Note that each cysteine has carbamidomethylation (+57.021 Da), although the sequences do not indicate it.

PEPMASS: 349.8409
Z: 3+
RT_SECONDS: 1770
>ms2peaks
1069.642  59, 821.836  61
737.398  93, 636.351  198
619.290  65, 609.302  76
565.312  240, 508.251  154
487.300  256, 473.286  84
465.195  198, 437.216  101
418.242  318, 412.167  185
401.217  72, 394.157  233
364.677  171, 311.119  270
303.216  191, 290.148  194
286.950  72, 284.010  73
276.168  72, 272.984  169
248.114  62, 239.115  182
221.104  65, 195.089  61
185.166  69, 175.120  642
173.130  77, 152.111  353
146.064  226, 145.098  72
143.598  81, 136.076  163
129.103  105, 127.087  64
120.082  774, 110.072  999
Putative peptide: [Acetyl]-MHTAFDRK 0.99
Monoisotopic mass: 1046.4967 Da; Backbone bonds with an ion: 5 of 7
Peaks accounted for: imm(H) 110.072, imm(F) 120.082, y2++ 152.111, y3 418.242, b2 311.119, y4 565.312, b3-H2O 394.157, a1 146.064, b4-H2O 465.195, y5 636.351, y2 303.216, b3 412.167, HT internal 239.115, y1-H2O 129.103, y6 737.398, y2-NH3++ 143.598, y3-NH3 401.217, HT-H2O internal 221.104

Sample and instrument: The sample originates from Homo sapiens. Frag. method: HCD.